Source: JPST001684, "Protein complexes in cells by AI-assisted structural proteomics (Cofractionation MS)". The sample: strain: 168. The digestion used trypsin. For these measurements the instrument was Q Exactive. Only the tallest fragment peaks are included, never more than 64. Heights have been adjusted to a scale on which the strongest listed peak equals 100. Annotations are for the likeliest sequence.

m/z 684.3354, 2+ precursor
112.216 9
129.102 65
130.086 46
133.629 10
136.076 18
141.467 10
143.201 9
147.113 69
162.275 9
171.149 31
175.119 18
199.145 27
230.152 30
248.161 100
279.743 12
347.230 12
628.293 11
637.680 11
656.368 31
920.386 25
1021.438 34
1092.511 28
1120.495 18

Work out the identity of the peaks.
y1 (147.113), y2 (248.161), y3 (347.230), b5 (628.293), b7 (920.386), b8 (1021.438), b9 (1120.495), y1-H2O (129.102), y1-NH3 (130.086), y2-H2O (230.152), a9 (1092.511), imm Y (136.076)

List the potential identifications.
RPEMNYETVTK
Reliability: confident, 99%